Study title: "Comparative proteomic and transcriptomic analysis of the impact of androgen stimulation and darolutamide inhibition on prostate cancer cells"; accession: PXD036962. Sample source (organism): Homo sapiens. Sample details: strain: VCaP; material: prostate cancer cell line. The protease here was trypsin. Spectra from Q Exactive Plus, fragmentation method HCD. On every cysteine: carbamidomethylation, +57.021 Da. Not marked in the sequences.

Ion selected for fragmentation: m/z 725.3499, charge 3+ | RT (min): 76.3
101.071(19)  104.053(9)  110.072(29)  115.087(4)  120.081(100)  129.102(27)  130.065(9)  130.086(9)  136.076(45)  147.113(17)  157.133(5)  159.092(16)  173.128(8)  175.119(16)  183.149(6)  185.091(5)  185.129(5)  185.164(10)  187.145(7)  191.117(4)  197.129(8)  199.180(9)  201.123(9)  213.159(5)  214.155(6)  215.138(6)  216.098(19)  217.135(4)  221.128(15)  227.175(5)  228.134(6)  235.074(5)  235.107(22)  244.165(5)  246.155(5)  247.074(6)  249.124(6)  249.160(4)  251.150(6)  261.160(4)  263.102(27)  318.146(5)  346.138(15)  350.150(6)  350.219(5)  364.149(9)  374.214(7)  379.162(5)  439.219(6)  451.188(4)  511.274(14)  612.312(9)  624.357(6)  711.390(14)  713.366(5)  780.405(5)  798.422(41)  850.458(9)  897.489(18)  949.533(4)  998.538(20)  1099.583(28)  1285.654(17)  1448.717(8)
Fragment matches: 101.071 imm(Q), 110.072 imm(H), 120.081 imm(F), 136.076 imm(Y), 159.092 imm(W), 173.128 internal TV-CO, 175.119 y(1), 201.123 internal TV, 216.098 internal SQ, 221.128 internal TF-CO, 235.107 a(2), 246.155 y(2), 249.124 internal TF, 251.150 internal LH, 263.102 b(2), 346.138 b(3)-H2O, 350.150 internal YW, 364.149 b(3), 374.214 y(3), 379.162 internal SQY, 511.274 y(4), 624.357 y(5), 711.390 y(6), 780.405 y(7)-H2O, 798.422 y(7), 897.489 y(8), 998.538 y(9), 1099.583 y(10), 1285.654 y(11), 1448.717 y(12)
Top candidate: FDTFSQYWTTVSSLHQAR
Assignment confidence: 0.99
Mods: none
Elemental formula: C99H140N26O30
Monoisotopic mass: 2173.0229 Da
Bond coverage: 14 of 17
Protein: Actin-binding protein IPP (IPP, Q9Y573)
Position in protein: 316-333
Measured neutral mass: 2173.028 Da
Order not shown by the fragments: F1-D2, F4-Q6